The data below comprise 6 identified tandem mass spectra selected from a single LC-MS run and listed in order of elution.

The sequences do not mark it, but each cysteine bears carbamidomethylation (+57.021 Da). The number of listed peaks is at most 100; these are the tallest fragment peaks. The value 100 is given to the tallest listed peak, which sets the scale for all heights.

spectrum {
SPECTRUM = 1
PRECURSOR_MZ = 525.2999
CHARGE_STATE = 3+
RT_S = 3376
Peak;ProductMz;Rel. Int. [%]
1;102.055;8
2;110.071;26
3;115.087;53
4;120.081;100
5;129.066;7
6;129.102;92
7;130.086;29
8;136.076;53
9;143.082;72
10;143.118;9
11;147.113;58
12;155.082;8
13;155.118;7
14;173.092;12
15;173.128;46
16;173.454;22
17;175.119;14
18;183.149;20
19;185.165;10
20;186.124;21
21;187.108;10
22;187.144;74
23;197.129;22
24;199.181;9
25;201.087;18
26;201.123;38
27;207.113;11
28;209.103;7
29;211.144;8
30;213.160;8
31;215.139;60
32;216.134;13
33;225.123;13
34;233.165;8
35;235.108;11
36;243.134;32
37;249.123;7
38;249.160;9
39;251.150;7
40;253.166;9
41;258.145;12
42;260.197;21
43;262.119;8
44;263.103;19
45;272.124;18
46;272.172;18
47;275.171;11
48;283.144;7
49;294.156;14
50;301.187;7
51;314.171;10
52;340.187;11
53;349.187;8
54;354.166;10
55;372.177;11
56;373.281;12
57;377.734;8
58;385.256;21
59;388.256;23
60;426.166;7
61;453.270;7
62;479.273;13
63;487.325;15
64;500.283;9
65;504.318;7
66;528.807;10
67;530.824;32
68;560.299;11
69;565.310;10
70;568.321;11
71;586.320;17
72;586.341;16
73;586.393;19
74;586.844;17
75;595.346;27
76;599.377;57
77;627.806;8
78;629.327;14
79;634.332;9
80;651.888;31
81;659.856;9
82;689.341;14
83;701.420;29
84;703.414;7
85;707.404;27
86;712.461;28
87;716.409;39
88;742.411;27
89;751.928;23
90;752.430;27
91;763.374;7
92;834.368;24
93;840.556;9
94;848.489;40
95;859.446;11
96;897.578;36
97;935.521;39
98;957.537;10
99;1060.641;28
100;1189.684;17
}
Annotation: y1 147.113, y2 260.197, y3 373.281, y3 2+ 187.144, y5 599.377, y6 712.461, y7 840.556, y8 897.578, y9 1060.641, y9 2+ 530.824, y10 1189.684, y10 2+ 595.346, y11 2+ 651.888, y12 2+ 716.409, y13 2+ 751.928, b2 143.082, b3 272.124, y1-H2O 129.102, y1-NH3 130.086, y10-H2O 2+ 586.341, y12-H2O 2+ 707.404, a2 115.087, internal-AEI 314.171, internal-LPE 340.187, internal-YGK 349.187, internal-EIE-H2O 354.166, internal-EIE 372.177, internal-LPEL 453.270, imm(E) 102.055, imm(Y) 136.076, y10-H2O 2+ isotope 586.844, y13 2+ isotope 752.430
Candidate peptides:
#1 AAEIEYGKLPELLK - confident, 99%
Molecular formula: C73H120N16O22; Precursor error: +1.0 ppm; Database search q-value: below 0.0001; Neutral mass: 1572.878 Da

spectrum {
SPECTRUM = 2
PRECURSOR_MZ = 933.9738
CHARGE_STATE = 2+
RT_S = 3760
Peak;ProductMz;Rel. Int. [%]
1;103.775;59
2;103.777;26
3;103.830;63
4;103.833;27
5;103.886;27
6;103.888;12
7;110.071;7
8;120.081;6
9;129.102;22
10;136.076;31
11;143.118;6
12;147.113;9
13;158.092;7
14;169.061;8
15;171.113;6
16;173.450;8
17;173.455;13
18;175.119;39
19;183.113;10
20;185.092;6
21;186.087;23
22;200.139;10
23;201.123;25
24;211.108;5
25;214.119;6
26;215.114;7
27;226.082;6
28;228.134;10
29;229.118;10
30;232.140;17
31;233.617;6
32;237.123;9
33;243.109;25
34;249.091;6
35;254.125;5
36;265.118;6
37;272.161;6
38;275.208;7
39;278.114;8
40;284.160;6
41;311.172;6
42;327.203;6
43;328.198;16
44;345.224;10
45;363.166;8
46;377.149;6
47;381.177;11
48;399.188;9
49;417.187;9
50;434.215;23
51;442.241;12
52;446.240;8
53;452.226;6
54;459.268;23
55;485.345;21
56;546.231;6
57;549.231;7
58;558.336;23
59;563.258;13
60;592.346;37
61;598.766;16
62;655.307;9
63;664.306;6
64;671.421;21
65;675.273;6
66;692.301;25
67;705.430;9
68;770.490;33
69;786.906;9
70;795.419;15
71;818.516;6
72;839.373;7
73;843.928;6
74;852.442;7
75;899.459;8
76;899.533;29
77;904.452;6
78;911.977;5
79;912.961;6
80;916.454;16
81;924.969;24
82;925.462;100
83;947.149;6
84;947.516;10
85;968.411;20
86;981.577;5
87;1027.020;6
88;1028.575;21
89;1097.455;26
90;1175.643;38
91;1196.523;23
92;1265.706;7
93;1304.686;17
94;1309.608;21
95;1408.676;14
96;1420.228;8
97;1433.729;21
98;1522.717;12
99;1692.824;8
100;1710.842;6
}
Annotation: y1 175.119, y2 232.140, y3 345.224, y4 459.268, y5 558.336, y6 671.421, y7 770.490, y8 899.533, y9 1028.575, y10 1175.643, y11 1304.686, y12 1433.729, y13 2+ 795.419, y14 2+ 852.442, b2 278.114, b3 434.215, b4 563.258, b5 692.301, b6 839.373, b7 968.411, b8 1097.455, b8 2+ 549.231, b9 1196.523, b9 2+ 598.766, b10 1309.608, b10 2+ 655.307, b11 1408.676, b12 1522.717, b14 1692.824, y1-NH3 158.092, y2-NH3 215.114, y3-NH3 328.198, y4-NH3 442.241, y13-NH3 2+ 786.906, y14-NH3 2+ 843.928, b3-NH3 417.187, b4-NH3 546.231, b5-NH3 675.273, a5 664.306, precursor-H2O 2+ 924.969, precursor-NH3 2+ 925.462, internal-IG-CO 143.118, internal-IG 171.113, internal-NI-CO 200.139, internal-EV-CO 201.123, internal-EV-H2O 211.108, internal-VN 214.119, internal-NI 228.134, internal-EV 229.118, internal-IVN 327.203, imm(F) 120.081, imm(Y) 136.076
Candidate peptides:
#1 YNREEFEEVIVNIGR - confident, 99%
Molecular formula: C82H127N23O27; Precursor error: +3.1 ppm; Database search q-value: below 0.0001; Source protein: Small ribosomal subunit protein uS5 (rpsE, A0AA86DZ31); Residues: 4-18; Neutral mass: 1865.933 Da

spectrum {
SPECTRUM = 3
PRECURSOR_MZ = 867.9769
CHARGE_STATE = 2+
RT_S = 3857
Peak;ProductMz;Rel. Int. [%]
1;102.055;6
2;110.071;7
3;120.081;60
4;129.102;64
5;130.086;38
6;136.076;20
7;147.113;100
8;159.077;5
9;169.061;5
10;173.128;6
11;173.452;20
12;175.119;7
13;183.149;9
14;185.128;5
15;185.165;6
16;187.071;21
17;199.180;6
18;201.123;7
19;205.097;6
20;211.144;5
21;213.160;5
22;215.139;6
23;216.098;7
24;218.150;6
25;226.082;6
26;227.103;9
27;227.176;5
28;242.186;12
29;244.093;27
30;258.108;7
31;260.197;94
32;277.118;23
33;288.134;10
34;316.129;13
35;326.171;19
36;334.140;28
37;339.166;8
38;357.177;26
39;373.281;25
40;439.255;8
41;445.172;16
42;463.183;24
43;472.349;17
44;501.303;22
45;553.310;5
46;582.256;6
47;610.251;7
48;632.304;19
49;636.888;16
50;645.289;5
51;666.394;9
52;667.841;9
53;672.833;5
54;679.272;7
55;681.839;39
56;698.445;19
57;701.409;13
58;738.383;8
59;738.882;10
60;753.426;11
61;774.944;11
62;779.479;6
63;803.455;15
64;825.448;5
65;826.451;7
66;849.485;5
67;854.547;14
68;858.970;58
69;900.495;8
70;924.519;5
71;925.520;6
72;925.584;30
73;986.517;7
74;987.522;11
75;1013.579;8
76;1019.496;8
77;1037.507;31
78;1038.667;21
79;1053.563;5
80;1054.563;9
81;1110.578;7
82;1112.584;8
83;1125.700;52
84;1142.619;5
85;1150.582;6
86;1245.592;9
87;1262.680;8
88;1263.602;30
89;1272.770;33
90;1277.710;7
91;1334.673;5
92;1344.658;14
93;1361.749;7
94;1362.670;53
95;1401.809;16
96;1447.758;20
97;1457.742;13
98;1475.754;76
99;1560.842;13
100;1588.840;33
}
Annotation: y1 147.113, y2 260.197, y3 373.281, y4 472.349, y6 698.445, y7 854.547, y8 925.584, y9 1038.667, y10 1125.700, y11 1272.770, y11 2+ 636.888, y12 1401.809, y12 2+ 701.409, y13 2+ 774.944, y14 2+ 803.455, b2 187.071, b3 334.140, b4 463.183, b5 610.251, b9 1037.507, b11 1263.602, b11 2+ 632.304, b12 1362.670, b12 2+ 681.839, b13 1475.754, b13 2+ 738.383, b14 1588.840, y1-H2O 129.102, y1-NH3 130.086, y2-H2O 242.186, b2-H2O 169.061, b3-H2O 316.129, b4-H2O 445.172, b6-H2O 679.272, b9-H2O 1019.496, b11-H2O 1245.592, b12-H2O 1344.658, b12-H2O 2+ 672.833, b13-H2O 1457.742, a1 102.055, a2 159.077, a5 582.256, a12 1334.673, a13 1447.758, a14 1560.842, precursor-H2O 2+ 858.970, internal-SL-CO 173.128, internal-LA 185.128, internal-VI-CO 185.165, internal-II-CO 199.180, internal-SL 201.123, internal-GF 205.097, internal-VI 213.160, internal-PE 227.103, internal-II 227.176, internal-FE 277.118, internal-PEV 326.171, internal-PEVI 439.255, imm(F) 120.081, b13 2+ isotope 738.882
Candidate peptides:
#1 EGFEFSLARPEVIIK - confident, 99%
Molecular formula: C81H127N19O23; Precursor error: +2.3 ppm; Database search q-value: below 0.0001; Source protein: Large ribosomal subunit assembly factor BipA (bipA, A0AA86ARL8); Residues: 374-388; Neutral mass: 1733.939 Da

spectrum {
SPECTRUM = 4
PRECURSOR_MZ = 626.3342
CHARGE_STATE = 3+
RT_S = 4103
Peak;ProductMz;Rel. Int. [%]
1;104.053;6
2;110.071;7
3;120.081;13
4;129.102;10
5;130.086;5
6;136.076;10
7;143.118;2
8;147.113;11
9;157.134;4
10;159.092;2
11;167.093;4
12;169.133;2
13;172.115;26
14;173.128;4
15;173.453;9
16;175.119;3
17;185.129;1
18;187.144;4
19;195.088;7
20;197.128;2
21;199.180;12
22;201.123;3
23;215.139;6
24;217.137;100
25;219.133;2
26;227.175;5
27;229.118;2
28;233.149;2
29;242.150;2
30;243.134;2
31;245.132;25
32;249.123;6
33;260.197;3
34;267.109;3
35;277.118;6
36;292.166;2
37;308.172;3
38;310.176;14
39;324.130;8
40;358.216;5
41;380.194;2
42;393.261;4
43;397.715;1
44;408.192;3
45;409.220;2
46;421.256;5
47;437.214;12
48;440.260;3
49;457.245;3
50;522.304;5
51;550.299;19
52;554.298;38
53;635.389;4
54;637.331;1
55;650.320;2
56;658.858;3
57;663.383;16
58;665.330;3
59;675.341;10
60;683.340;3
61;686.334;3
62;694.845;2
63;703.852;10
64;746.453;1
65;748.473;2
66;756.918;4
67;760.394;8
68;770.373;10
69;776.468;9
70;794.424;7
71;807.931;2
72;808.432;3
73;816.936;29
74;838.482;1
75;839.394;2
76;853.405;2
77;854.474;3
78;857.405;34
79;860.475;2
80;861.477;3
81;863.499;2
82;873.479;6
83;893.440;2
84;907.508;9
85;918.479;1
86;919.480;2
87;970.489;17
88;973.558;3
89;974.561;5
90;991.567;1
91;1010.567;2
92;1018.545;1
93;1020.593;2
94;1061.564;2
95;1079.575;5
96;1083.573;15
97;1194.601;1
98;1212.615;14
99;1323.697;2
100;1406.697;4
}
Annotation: y1 147.113, y2 310.176, y3 457.245, y4 554.298, y5 683.340, y6 770.373, y7 857.405, y8 970.489, y9 1083.573, y10 1212.615, y11 2+ 675.341, y12 1406.697, y12 2+ 703.852, y13 2+ 760.394, y14 2+ 816.936, y15 2+ 873.479, b2 245.132, b3 358.216, b7 794.424, b7 2+ 397.715, b8 907.508, b9 1020.593, b12 1323.697, y1-H2O 129.102, y1-NH3 130.086, y2-H2O 292.166, y5-H2O 665.330, y7-H2O 839.394, y10-H2O 1194.601, y12-H2O 2+ 694.845, y14-H2O 2+ 807.931, a2 217.137, internal-GH-CO 167.093, internal-IS-CO 173.128, internal-GH 195.088, internal-IL-CO 199.180, internal-IS 201.123, internal-EL-CO 215.139, internal-IL 227.175, internal-EL 243.134, internal-HE 267.109, internal-IGH 308.172, internal-GHE 324.130, internal-HEL 380.194, internal-PFY 408.192, internal-LIGH 421.256, internal-IGHE 437.214, imm(M) 104.053, imm(H) 110.071, imm(F) 120.081, imm(Y) 136.076, y14-H2O 2+ isotope 808.432
Candidate peptides:
#1 MILIGHELISSEPFYK - confident, 99%
Molecular formula: C88H137N19O24S; Precursor error: +0.2 ppm; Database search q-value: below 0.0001; Source protein: Uncharacterized protein (SMUL_0526, A0AA86ALQ8); Residues: 1-16; Neutral mass: 1875.981 Da

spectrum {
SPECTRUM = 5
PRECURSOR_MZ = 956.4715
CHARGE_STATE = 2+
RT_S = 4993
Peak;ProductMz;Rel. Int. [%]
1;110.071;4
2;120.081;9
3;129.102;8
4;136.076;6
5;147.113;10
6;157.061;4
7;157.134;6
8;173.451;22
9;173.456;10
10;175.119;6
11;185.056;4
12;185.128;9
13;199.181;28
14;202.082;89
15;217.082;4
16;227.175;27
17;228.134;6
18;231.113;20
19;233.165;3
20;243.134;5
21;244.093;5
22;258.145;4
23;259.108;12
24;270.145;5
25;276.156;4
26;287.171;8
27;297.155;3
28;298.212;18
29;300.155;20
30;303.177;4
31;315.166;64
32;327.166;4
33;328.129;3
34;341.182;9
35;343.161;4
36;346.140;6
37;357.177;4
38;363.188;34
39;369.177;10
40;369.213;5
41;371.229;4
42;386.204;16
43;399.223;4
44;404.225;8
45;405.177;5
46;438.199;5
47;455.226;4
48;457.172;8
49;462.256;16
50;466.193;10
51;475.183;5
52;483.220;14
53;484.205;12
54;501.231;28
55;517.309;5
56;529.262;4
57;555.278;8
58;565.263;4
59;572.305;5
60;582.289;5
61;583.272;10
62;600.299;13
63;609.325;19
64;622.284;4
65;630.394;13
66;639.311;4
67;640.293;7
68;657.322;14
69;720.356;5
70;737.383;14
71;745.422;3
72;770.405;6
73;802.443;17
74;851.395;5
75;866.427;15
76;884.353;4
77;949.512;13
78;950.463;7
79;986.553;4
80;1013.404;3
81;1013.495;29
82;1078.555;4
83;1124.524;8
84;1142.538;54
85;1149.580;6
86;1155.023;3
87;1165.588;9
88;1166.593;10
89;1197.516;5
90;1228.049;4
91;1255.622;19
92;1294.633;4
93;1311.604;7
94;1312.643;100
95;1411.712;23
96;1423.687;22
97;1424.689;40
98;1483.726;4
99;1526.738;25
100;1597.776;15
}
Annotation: y1 147.113, y2 276.156, y3 363.188, y4 462.256, y5 609.325, y6 737.383, y7 866.427, y8 1013.495, y9 1142.538, y10 1255.622, y11 1312.643, y12 1411.712, y13 1526.738, y14 1597.776, b2 202.082, b3 315.166, b4 386.204, b5 501.231, b6 600.299, b7 657.322, b8 770.405, y1-H2O 129.102, y2-H2O 258.145, y6-NH3 720.356, y9-H2O 1124.524, y11-H2O 1294.633, b2-NH3 185.056, b3-H2O 297.155, b4-NH3 369.177, b5-H2O 483.220, b5-NH3 484.205, b6-H2O 582.289, b6-NH3 583.272, b7-H2O 639.311, b7-NH3 640.293, a3 287.171, a6 572.305, internal-LA-CO 157.134, internal-LA 185.128, internal-SE 217.082, internal-NL 228.134, internal-IE 243.134, internal-LAD 300.155, internal-ADVG 343.161, internal-LADV 399.223, internal-FEQ 405.177, imm(F) 120.081
Candidate peptides:
#1 SNLADVGIEFEQFVSEK - confident, 99%
Molecular formula: C85H130N20O30; Precursor error: +1.2 ppm; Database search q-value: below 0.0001; Source protein: Arginine--tRNA ligase (argS, A0AA86AJU2); Residues: 227-243; Neutral mass: 1910.928 Da

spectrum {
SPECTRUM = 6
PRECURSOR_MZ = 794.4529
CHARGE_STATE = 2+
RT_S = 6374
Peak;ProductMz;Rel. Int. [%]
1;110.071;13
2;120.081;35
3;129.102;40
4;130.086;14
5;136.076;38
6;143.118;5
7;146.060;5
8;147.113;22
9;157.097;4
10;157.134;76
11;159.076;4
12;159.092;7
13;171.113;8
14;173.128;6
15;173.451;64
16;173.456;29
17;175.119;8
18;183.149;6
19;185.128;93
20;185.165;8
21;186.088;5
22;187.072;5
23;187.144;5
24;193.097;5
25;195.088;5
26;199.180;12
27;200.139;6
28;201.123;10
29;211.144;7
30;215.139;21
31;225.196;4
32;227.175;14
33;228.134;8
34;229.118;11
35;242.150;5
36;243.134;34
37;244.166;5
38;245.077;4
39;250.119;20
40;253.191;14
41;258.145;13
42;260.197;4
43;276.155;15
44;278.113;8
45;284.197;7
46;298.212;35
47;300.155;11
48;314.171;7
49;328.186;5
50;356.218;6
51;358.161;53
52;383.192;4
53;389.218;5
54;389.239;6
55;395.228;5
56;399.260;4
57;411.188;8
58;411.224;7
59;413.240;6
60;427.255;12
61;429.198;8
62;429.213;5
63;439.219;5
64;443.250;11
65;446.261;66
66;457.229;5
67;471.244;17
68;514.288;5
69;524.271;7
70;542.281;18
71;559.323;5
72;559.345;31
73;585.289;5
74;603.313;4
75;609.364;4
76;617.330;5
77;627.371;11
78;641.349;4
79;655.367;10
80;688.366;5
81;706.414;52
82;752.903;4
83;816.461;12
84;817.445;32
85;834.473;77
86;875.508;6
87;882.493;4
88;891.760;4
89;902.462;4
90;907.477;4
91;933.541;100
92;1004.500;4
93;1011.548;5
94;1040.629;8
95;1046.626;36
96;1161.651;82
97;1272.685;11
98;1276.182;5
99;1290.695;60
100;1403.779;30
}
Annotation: y1 147.113, y2 276.155, y3 389.239, y4 446.261, y5 559.345, y6 706.414, y7 834.473, y8 933.541, y9 1046.626, y10 1161.651, y11 1290.695, y12 1403.779, b2 185.128, b3 298.212, b4 427.255, b5 542.281, b6 655.367, b8 882.493, y1-H2O 129.102, y1-NH3 130.086, y2-H2O 258.145, y7-H2O 816.461, y7-NH3 817.445, y11-H2O 1272.685, b5-H2O 524.271, b9-H2O 1011.548, a2 157.134, a4 399.260, a5 514.288, a6 627.371, internal-LG-CO 143.118, internal-LG 171.113, internal-LL-CO 199.180, internal-VQ-CO 200.139, internal-DL-CO 201.123, internal-LE-CO 215.139, internal-LL 227.175, internal-VQ 228.134, internal-DL 229.118, internal-LE 243.134, internal-ED 245.077, internal-LGL 284.197, internal-GLE 300.155, internal-DLV 328.186, internal-LLE 356.218, internal-LED 358.161, internal-QFL 389.218, internal-LGLE 413.240, internal-EDLV 457.229, internal-LLED 471.244, imm(F) 120.081
Candidate peptides:
#1 ALLEDLVQFLGLEK - confident, 99%
Molecular formula: C74H122N16O22; Precursor error: -0.4 ppm; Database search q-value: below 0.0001; Source protein: Molybdenum transport ATP-binding protein ModC (SMUL_2867, A0AA86APM6); Residues: 108-121; Neutral mass: 1586.891 Da

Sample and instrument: The study covers Sulfurospirillum multivorans and Sulfurospirillum cavolei NBRC 109482. Sample details: material: cells; extract: crude extract, short SDS gel cleanup. For digestion, trypsin was used. Fragmentation: HCD; instrument: Orbitrap Fusion.